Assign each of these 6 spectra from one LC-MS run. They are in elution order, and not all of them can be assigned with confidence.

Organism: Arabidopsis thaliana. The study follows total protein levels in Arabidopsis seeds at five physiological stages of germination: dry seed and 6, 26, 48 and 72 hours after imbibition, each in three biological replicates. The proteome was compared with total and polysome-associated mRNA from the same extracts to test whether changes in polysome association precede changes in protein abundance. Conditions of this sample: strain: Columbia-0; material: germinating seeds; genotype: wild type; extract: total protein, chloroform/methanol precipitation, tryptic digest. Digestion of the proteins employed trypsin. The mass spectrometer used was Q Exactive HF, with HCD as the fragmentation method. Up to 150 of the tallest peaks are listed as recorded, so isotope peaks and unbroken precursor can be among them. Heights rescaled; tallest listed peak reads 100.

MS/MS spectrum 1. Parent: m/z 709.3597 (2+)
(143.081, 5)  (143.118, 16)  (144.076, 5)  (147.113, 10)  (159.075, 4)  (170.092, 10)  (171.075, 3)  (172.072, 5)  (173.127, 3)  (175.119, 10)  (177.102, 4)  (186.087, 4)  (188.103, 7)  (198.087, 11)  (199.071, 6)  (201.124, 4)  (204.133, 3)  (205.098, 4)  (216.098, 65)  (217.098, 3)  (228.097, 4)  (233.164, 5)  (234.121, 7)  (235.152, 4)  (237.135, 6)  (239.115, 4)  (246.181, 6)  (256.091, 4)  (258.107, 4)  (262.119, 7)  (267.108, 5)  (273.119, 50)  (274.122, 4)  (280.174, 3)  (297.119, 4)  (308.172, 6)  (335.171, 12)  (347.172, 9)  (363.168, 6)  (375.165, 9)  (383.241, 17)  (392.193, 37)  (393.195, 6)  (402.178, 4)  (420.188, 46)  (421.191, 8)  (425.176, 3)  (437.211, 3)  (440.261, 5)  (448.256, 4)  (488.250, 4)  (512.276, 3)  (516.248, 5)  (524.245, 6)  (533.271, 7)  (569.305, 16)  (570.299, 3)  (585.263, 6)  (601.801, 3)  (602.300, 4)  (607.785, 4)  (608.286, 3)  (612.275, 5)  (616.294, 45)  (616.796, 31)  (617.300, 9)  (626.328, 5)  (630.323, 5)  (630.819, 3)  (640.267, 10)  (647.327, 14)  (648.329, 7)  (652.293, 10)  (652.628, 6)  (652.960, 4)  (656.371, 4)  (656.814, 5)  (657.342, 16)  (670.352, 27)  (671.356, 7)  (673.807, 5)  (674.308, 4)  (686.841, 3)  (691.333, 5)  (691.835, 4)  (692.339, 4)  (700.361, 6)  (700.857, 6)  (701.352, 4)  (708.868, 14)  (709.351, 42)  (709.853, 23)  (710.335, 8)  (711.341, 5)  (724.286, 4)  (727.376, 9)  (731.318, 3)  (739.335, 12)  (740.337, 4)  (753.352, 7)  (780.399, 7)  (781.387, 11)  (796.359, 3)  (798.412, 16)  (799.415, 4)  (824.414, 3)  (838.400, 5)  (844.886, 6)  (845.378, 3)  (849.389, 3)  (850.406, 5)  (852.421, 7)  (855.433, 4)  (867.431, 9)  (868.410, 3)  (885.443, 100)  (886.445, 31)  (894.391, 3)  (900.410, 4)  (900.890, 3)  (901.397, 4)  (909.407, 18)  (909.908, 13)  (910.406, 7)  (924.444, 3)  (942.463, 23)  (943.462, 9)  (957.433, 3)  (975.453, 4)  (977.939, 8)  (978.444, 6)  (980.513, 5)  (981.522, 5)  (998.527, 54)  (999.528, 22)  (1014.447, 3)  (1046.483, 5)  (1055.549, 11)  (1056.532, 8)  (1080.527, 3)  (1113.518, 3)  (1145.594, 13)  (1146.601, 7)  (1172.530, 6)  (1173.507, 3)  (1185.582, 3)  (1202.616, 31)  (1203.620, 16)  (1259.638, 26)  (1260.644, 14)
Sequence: [+57.0215]-TGGFLSQTGEHVK [70%]
Identified fragments: {"147.113": "y1", "246.181": "y2", "383.241": "y3", "569.305": "y5", "670.352": "y6", "798.412": "y7", "885.443": "y8", "998.527": "y9", "1145.594": "y10", "1202.616": "y11", "1259.638": "y12", "630.323": "y12(2+)", "159.075": "b1", "216.098": "b2", "273.119": "b3", "420.188": "b4", "533.271": "b5", "1172.530": "b11", "780.399": "y7-H2O", "781.387": "y7-NH3", "867.431": "y8-H2O", "868.410": "y8-NH3", "980.513": "y9-H2O", "1185.582": "y11-NH3", "198.087": "b2-H2O", "402.178": "b4-H2O", "188.103": "a2", "392.193": "a4", "173.127": "internal LS-CO", "177.102": "internal GF-CO", "201.124": "internal LS", "205.098": "internal GF", "237.135": "internal HV", "239.115": "internal EH-CO", "262.119": "internal GGF", "267.108": "internal EH", "425.176": "internal TGEH", "274.122": "b3 M+1", "393.195": "a4 M+1", "421.191": "b4 M+1", "630.819": "y12(2+) M+1", "671.356": "y6 M+1", "799.415": "y7 M+1", "886.445": "y8 M+1", "981.522": "y9-H2O M+1", "999.528": "y9 M+1", "1146.601": "y10 M+1", "1203.620": "y11 M+1", "1260.644": "y12 M+1"}

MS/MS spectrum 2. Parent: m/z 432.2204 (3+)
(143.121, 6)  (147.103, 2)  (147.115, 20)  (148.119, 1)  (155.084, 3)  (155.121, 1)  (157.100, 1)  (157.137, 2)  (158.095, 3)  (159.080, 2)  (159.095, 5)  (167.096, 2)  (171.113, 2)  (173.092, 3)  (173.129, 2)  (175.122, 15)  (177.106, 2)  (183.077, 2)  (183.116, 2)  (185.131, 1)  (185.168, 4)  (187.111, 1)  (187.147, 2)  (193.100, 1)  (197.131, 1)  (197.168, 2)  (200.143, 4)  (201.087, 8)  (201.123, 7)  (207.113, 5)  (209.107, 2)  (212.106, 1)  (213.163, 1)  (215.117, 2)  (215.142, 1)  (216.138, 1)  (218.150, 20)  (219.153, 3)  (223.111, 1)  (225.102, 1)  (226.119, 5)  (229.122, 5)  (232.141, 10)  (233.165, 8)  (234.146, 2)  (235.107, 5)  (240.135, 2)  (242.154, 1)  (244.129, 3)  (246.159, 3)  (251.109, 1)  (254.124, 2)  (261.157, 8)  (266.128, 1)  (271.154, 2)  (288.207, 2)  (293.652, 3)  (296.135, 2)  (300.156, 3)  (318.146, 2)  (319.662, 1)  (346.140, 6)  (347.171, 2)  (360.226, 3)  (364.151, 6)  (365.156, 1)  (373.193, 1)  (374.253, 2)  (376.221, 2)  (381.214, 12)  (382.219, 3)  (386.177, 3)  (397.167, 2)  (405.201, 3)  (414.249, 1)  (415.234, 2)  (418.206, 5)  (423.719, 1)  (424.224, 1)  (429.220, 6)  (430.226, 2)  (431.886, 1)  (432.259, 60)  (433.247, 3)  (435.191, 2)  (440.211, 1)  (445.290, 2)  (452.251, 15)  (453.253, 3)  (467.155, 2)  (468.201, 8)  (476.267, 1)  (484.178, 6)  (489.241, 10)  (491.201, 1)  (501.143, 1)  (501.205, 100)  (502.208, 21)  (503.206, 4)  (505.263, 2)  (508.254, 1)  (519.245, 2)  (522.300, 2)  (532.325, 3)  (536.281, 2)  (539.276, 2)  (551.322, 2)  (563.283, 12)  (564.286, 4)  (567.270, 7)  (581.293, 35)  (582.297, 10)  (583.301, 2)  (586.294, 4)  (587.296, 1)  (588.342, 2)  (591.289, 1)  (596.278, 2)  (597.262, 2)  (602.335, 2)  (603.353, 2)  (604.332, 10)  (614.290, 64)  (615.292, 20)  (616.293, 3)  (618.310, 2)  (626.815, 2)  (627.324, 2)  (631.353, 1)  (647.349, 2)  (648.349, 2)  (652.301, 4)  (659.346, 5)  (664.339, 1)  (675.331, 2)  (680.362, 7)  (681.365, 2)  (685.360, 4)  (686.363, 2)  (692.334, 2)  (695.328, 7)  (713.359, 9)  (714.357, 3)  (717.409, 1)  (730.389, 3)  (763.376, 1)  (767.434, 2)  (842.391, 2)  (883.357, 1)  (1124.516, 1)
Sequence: NRDDLVEAYAK via the M+1 peak [99%]
Mods: none | Formula: C55H88N16O20 | Residues whose order the peaks leave open: N1-R2
Identified fragments: {"147.115": "y1", "218.150": "y2", "381.214": "y3", "452.251": "y4", "581.293": "y5", "680.362": "y6", "271.154": "b2", "386.177": "b3", "501.205": "b4", "251.109": "b4(2+)", "614.290": "b5", "713.359": "b6", "201.123": "y2-NH3", "563.283": "y5-H2O", "254.124": "b2-NH3", "484.178": "b4-NH3", "596.278": "b5-H2O", "597.262": "b5-NH3", "586.294": "a5", "685.360": "a6", "431.886": "precursor(3+)", "173.092": "internal EA-CO", "183.077": "internal EA-H2O", "201.087": "internal EA", "207.113": "internal AY-CO", "235.107": "internal AY", "300.156": "internal VEA", "346.140": "internal EAY-H2O", "364.151": "internal EAY", "435.191": "internal EAYA", "148.119": "y1 M+1", "219.153": "y2 M+1", "365.156": "internal EAY M+1", "382.219": "y3 M+1", "453.253": "y4 M+1", "502.208": "b4 M+1", "503.206": "b4 M+2", "564.286": "y5-H2O M+1", "582.297": "y5 M+1", "583.301": "y5 M+2", "587.296": "a5 M+1", "615.292": "b5 M+1", "616.293": "b5 M+2", "681.365": "y6 M+1", "686.363": "a6 M+1", "714.357": "b6 M+1"}

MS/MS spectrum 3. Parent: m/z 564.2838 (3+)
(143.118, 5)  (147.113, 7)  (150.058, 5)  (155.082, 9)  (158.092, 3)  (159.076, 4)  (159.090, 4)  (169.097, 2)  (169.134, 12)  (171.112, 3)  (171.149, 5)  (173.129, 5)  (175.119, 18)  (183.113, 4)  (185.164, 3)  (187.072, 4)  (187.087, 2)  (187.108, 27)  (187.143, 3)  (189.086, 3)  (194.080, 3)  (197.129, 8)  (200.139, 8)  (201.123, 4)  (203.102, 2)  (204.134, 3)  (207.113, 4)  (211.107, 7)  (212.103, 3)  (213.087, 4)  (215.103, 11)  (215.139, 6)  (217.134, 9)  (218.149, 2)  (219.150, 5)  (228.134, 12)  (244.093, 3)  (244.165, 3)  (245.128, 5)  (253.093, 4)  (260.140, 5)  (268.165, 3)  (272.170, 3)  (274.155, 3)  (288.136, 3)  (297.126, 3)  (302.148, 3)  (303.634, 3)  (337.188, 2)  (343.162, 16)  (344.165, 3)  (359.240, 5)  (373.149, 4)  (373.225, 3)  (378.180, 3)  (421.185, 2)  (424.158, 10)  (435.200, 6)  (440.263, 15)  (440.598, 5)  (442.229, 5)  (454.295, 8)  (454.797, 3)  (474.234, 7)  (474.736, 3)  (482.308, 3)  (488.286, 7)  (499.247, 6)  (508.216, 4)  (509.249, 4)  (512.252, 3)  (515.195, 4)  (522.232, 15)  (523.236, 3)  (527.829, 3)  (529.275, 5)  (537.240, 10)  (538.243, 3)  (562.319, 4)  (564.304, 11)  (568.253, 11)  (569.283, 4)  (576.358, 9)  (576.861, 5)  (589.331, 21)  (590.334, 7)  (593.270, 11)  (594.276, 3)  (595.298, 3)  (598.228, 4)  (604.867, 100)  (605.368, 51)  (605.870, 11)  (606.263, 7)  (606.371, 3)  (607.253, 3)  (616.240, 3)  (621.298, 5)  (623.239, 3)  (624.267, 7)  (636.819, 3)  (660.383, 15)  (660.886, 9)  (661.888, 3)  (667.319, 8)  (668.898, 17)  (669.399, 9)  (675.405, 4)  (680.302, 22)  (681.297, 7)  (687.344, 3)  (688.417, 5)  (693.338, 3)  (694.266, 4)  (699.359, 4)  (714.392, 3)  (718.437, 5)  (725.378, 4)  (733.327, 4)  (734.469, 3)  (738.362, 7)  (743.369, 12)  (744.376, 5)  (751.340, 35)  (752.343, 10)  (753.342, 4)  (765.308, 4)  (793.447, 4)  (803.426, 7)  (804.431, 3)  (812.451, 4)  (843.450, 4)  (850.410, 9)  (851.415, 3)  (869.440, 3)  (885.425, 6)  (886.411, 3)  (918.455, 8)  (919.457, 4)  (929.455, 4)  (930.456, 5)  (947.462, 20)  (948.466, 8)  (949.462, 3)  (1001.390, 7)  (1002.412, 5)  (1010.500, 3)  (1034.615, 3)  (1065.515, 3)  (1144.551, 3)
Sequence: DVQVGPFPVASASGC[+57.0215]AK via the M+1 peak [99%]
Mods: carbamidomethylation on C15 | Formula: C73H116N20O24S | Residues whose order the peaks leave open: D1-V2, P6-F7
Identified fragments: {"147.113": "y1", "218.149": "y2", "378.180": "y3", "435.200": "y4", "522.232": "y5", "593.270": "y6", "680.302": "y7", "751.340": "y8", "850.410": "y9", "947.462": "y10", "474.234": "y10(2+)", "738.362": "y15(2+)", "215.103": "b2", "343.162": "b3", "442.229": "b4", "499.247": "b5", "743.369": "b7", "200.139": "y2-H2O", "201.123": "y2-NH3", "288.136": "y6-H2O(2+)", "733.327": "y8-H2O", "929.455": "y10-H2O", "187.108": "a2", "268.165": "internal PVA", "302.148": "internal GPF", "344.165": "b3 M+1", "474.736": "y10(2+) M+1", "523.236": "y5 M+1", "594.276": "y6 M+1", "744.376": "b7 M+1", "752.343": "y8 M+1", "753.342": "y8 M+2", "851.415": "y9 M+1", "930.456": "y10-H2O M+1", "948.466": "y10 M+1", "949.462": "y10 M+2"}

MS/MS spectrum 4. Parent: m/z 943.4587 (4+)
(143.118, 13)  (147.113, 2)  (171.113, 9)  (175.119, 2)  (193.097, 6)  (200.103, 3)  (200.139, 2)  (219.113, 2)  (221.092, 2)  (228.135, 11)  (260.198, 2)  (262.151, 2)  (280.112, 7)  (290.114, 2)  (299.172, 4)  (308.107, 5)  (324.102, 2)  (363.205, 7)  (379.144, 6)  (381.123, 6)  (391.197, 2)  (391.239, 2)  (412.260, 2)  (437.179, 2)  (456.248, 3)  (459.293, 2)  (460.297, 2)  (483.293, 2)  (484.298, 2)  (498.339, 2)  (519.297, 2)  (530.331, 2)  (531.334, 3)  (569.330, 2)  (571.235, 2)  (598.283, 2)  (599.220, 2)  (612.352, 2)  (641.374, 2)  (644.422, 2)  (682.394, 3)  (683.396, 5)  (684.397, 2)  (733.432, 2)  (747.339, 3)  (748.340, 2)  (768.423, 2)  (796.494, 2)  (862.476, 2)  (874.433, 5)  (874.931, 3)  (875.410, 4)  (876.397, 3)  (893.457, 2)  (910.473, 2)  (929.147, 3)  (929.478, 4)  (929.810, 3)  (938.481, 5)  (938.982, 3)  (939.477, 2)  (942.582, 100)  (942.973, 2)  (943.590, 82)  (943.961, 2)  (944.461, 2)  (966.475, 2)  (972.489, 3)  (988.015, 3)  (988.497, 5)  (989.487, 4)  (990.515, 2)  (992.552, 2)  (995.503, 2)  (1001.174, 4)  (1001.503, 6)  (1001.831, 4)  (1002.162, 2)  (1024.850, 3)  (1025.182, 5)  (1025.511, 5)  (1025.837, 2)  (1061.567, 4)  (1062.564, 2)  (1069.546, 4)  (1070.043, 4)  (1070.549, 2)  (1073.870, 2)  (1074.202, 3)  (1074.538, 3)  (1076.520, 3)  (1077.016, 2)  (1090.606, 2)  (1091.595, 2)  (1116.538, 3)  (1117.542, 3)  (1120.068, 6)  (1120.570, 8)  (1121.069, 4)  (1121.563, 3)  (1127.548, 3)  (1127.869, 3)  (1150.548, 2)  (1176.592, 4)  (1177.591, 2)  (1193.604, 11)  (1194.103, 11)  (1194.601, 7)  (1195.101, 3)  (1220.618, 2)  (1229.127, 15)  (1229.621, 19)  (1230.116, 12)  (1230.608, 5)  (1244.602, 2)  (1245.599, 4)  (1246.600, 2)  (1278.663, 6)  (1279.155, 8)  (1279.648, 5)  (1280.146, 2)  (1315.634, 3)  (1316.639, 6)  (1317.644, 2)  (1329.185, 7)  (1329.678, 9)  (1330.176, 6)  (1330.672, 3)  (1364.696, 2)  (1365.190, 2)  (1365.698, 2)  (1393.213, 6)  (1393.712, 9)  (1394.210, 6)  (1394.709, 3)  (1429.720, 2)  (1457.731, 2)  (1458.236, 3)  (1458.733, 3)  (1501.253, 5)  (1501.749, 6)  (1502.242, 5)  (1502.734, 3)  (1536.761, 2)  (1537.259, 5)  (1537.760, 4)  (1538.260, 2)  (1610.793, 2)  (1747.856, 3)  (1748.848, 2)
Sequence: AVGYC[+57.0215]FASEGATVAFTYVKGQEEKDAQETLQMLK via the M+1 peak [99%]
Mods: carbamidomethylation on C5 | Formula: C166H257N41O55S2 | Residues whose order the peaks leave open: A1-V2, G20-K24, A26-Q27, T29-L30
Identified fragments: {"147.113": "y1", "260.198": "y2", "391.239": "y3", "519.297": "y4", "733.432": "y6", "862.476": "y7", "1061.567": "y9", "1176.592": "y10", "1747.856": "y15", "874.433": "y15(2+)", "938.481": "y16(2+)", "988.015": "y17(2+)", "1069.546": "y18(2+)", "1120.068": "y19(2+)", "1193.604": "y20(2+)", "1229.127": "y21(2+)", "1278.663": "y22(2+)", "1329.185": "y23(2+)", "1364.696": "y24(2+)", "1393.213": "y25(2+)", "929.147": "y25(3+)", "1457.731": "y26(2+)", "1501.253": "y27(2+)", "1001.174": "y27(3+)", "1536.761": "y28(2+)", "1024.850": "y28(3+)", "1073.870": "y29(3+)", "171.113": "b2", "228.135": "b3", "391.197": "b4", "1220.618": "y21-NH3(2+)", "143.118": "a2", "200.139": "a3", "363.205": "a4", "193.097": "internal GY-CO", "200.103": "internal AQ", "219.113": "internal FA", "221.092": "internal GY", "280.112": "internal C[+57.0215]F-CO", "308.107": "internal C[+57.0215]F", "324.102": "internal YC[+57.0215]", "379.144": "internal C[+57.0215]FA", "381.123": "internal GYC[+57.0215]", "874.931": "y15(2+) M+1", "929.478": "y25(3+) M+1", "929.810": "y25(3+) M+2", "938.982": "y16(2+) M+1", "939.477": "y16(2+) M+2", "1001.503": "y27(3+) M+1", "1001.831": "y27(3+) M+2", "1002.162": "y27(3+) M+3", "1025.182": "y28(3+) M+1", "1025.511": "y28(3+) M+2", "1025.837": "y28(3+) M+3", "1062.564": "y9 M+1", "1070.043": "y18(2+) M+1", "1070.549": "y18(2+) M+2", "1074.202": "y29(3+) M+1", "1074.538": "y29(3+) M+2", "1120.570": "y19(2+) M+1", "1121.069": "y19(2+) M+2", "1121.563": "y19(2+) M+3", "1177.591": "y10 M+1", "1194.103": "y20(2+) M+1", "1194.601": "y20(2+) M+2", "1195.101": "y20(2+) M+3", "1229.621": "y21(2+) M+1", "1230.116": "y21(2+) M+2", "1230.608": "y21(2+) M+3", "1279.155": "y22(2+) M+1", "1279.648": "y22(2+) M+2", "1280.146": "y22(2+) M+3", "1329.678": "y23(2+) M+1", "1330.176": "y23(2+) M+2", "1330.672": "y23(2+) M+3", "1365.190": "y24(2+) M+1", "1365.698": "y24(2+) M+2", "1393.712": "y25(2+) M+1", "1394.210": "y25(2+) M+2", "1394.709": "y25(2+) M+3", "1458.236": "y26(2+) M+1", "1458.733": "y26(2+) M+2", "1501.749": "y27(2+) M+1", "1502.242": "y27(2+) M+2", "1502.734": "y27(2+) M+3", "1537.259": "y28(2+) M+1", "1537.760": "y28(2+) M+2", "1538.260": "y28(2+) M+3", "1748.848": "y15 M+1"}

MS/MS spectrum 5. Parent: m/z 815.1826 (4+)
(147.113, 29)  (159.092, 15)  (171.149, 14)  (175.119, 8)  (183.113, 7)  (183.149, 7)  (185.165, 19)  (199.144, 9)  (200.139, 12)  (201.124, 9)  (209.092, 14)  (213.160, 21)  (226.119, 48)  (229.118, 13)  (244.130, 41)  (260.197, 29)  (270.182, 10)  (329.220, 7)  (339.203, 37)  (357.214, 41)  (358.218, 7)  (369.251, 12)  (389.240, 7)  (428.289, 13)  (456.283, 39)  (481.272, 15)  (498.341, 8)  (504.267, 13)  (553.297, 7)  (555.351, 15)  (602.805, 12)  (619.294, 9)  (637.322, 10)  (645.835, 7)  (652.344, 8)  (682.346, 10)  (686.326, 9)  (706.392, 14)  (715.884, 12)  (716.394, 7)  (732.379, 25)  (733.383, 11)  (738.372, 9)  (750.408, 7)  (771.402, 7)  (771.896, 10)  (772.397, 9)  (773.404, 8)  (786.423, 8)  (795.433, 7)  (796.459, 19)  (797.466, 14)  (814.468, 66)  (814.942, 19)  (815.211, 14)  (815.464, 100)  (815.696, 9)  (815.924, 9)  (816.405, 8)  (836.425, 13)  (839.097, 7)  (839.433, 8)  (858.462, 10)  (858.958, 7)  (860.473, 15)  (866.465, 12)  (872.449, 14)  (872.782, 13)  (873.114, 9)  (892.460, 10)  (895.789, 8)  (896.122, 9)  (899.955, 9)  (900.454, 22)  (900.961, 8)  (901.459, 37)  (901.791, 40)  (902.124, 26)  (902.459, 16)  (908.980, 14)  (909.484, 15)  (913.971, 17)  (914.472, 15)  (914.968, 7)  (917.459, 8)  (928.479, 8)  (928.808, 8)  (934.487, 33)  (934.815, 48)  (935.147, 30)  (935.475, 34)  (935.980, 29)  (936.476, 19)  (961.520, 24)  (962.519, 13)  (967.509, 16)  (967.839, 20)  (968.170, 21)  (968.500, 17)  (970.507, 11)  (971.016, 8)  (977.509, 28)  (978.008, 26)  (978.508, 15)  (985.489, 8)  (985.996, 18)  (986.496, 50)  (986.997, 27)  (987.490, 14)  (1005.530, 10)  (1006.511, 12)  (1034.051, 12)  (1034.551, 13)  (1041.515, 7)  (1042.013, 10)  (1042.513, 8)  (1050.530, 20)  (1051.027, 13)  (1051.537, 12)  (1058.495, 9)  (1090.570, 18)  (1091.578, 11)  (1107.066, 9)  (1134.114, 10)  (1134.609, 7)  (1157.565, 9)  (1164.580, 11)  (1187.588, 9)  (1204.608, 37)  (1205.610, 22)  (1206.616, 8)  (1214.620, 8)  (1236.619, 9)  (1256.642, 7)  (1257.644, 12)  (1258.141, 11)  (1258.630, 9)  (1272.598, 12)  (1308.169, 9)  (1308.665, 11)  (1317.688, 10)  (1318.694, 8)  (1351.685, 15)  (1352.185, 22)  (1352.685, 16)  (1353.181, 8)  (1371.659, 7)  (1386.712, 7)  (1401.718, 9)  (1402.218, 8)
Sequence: DKLVVSTSC[+57.0215]SLLHTAVDLINETKLDDEIK via the M+1 peak [99%]
Mods: carbamidomethylation on C9 | Formula: C140H238N36O50S | Residues whose order the peaks leave open: D1-K2, S8-C9, S10-L11, A15-D17
Identified fragments: {"147.113": "y1", "260.197": "y2", "389.240": "y3", "504.267": "y4", "619.294": "y5", "732.379": "y6", "860.473": "y7", "961.520": "y8", "1090.570": "y9", "1204.608": "y10", "602.805": "y10(2+)", "1317.688": "y11", "715.884": "y12(2+)", "858.462": "y15(2+)", "908.980": "y16(2+)", "977.509": "y17(2+)", "1034.051": "y18(2+)", "1134.114": "y20(2+)", "1257.644": "y22(2+)", "1308.169": "y23(2+)", "872.449": "y23(3+)", "1351.685": "y24(2+)", "901.459": "y24(3+)", "934.487": "y25(3+)", "967.509": "y26(3+)", "244.130": "b2", "357.214": "b3", "456.283": "b4", "555.351": "b5", "652.344": "b12(2+)", "771.402": "b14(2+)", "913.971": "b17(2+)", "970.507": "b18(2+)", "1187.588": "y10-NH3", "226.119": "b2-H2O", "339.203": "b3-H2O", "329.220": "a3", "428.289": "a4", "171.149": "internal VV-CO", "183.113": "internal SL-H2O", "185.165": "internal LV-CO", "199.144": "internal VV", "201.124": "internal SL", "213.160": "internal LV", "229.118": "internal DL", "358.218": "b3 M+1", "733.383": "y6 M+1", "858.958": "y15(2+) M+1", "872.782": "y23(3+) M+1", "873.114": "y23(3+) M+2", "901.791": "y24(3+) M+1", "902.124": "y24(3+) M+2", "902.459": "y24(3+) M+3", "909.484": "y16(2+) M+1", "914.472": "b17(2+) M+1", "914.968": "b17(2+) M+2", "934.815": "y25(3+) M+1", "935.147": "y25(3+) M+2", "935.475": "y25(3+) M+3", "962.519": "y8 M+1", "967.839": "y26(3+) M+1", "968.170": "y26(3+) M+2", "968.500": "y26(3+) M+3", "971.016": "b18(2+) M+1", "978.008": "y17(2+) M+1", "978.508": "y17(2+) M+2", "1034.551": "y18(2+) M+1", "1091.578": "y9 M+1", "1134.609": "y20(2+) M+1", "1205.610": "y10 M+1", "1206.616": "y10 M+2", "1258.141": "y22(2+) M+1", "1308.665": "y23(2+) M+1", "1318.694": "y11 M+1", "1352.185": "y24(2+) M+1", "1352.685": "y24(2+) M+2", "1353.181": "y24(2+) M+3"}

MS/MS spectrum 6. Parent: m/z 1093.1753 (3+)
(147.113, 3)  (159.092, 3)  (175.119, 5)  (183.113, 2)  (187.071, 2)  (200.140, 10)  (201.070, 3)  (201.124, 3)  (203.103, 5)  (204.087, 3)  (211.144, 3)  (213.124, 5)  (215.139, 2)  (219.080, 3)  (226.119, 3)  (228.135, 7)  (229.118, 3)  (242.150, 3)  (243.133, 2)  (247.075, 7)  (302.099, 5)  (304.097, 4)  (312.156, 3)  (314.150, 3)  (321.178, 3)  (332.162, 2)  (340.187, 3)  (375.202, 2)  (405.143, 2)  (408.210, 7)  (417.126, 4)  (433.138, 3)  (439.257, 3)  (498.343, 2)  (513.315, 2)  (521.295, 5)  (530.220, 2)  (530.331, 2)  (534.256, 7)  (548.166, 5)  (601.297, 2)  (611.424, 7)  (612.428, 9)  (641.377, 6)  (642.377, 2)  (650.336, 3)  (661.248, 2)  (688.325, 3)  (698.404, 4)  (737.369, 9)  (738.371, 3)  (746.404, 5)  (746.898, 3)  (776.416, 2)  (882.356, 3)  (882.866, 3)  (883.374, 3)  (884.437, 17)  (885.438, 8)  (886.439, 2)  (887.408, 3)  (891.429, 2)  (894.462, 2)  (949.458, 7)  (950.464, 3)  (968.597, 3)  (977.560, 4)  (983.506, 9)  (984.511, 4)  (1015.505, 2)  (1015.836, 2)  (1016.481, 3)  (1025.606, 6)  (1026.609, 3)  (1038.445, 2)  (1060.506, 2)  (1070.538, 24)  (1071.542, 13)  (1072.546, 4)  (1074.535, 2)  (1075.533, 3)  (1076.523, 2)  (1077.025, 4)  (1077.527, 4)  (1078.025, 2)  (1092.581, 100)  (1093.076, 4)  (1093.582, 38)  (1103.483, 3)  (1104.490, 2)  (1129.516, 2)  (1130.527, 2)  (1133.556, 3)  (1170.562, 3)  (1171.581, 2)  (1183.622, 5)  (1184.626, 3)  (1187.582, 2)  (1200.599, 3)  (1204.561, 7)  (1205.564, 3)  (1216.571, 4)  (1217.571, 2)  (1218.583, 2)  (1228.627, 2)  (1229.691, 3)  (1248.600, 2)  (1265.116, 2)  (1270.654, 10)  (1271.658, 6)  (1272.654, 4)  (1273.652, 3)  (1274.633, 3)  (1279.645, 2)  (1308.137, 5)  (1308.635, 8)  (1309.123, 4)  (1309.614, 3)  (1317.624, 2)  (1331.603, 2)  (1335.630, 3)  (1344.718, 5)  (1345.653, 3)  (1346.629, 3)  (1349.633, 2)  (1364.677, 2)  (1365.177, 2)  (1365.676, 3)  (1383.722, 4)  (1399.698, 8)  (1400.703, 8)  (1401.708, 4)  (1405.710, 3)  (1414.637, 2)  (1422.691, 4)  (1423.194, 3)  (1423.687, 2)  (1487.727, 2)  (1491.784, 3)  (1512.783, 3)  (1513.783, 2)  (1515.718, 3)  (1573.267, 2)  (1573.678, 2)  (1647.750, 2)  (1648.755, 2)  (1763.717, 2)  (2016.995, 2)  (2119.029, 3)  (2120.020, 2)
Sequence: MDGEDLSEFVHGPGYEIESISVFSELSSSK via the M+2 peak [99%]
Mods: none | Formula: C143H215N33O53S | Residues whose order the peaks leave open: M1-D2, S7-V10, H11-E16
Identified fragments: {"147.113": "y1", "321.178": "y3", "408.210": "y4", "521.295": "y5", "650.336": "y6", "737.369": "y7", "884.437": "y8", "983.506": "y9", "1070.538": "y10", "1183.622": "y11", "1270.654": "y12", "1399.698": "y13", "1512.783": "y14", "1077.025": "y20(2+)", "1308.137": "y24(2+)", "1364.677": "y25(2+)", "247.075": "b2", "304.097": "b3", "433.138": "b4", "548.166": "b5", "661.248": "b6", "1763.717": "b16", "1103.483": "b20(2+)", "219.080": "a2", "405.143": "a4", "302.099": "internal DGE", "417.126": "internal DGED", "738.371": "y7 M+1", "885.438": "y8 M+1", "886.439": "y8 M+2", "984.511": "y9 M+1", "1071.542": "y10 M+1", "1072.546": "y10 M+2", "1077.527": "y20(2+) M+1", "1078.025": "y20(2+) M+2", "1184.626": "y11 M+1", "1271.658": "y12 M+1", "1272.654": "y12 M+2", "1273.652": "y12 M+3", "1308.635": "y24(2+) M+1", "1365.177": "y25(2+) M+1", "1365.676": "y25(2+) M+2", "1400.703": "y13 M+1", "1401.708": "y13 M+2", "1513.783": "y14 M+1"}